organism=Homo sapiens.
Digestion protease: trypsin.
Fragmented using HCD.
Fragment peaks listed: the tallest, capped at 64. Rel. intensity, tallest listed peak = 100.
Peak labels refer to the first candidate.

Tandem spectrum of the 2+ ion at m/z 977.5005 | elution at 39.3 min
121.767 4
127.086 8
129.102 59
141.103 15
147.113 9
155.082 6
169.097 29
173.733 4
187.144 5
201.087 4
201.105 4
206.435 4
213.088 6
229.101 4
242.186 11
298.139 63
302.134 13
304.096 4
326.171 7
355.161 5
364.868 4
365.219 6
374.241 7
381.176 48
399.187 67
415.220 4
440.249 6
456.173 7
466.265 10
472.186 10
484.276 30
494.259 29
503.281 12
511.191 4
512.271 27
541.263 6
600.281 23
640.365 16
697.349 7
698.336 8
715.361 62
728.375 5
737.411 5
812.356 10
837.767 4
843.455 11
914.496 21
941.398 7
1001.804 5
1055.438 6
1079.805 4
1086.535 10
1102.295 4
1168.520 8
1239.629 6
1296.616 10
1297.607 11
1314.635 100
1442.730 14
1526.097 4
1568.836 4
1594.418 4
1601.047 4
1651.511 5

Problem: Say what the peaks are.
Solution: 147.113 y1, 374.241 y3, 503.281 y4, 715.361 y6, 843.455 y7, 914.496 y8, 1086.535 y10, 1314.635 y12, 1442.730 y13, 169.097 b2, 298.139 b3, 399.187 b4, 512.271 b5, 640.365 b6, 737.411 b7, 1239.629 b12, 129.102 y1-H2O, 242.186 y2-H2O, 697.349 y6-H2O, 698.336 y6-NH3, 1296.616 y12-H2O, 1297.607 y12-NH3, 381.176 b4-H2O, 494.259 b5-H2O, 141.103 a2, 484.276 a5, 201.087 int AE, 201.105 int PM-CO, 213.088 int PD, 229.101 int PM, 302.134 int AET, 304.096 int MGN[+0.9840], 415.220 int AETL, 456.173 int PDEN, 472.186 int PMGN[+0.9840]A, 600.281 int PMGN[+0.9840]AK

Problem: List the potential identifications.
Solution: PAETLKPMGN[+0.9840]AKPDENLK
Reliability: confident
Close rivals: none

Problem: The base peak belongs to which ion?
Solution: The annotation at m/z 1314.635 is y12, which stands for the last 12 residues (PMGNAKPDENLK), charge 1+.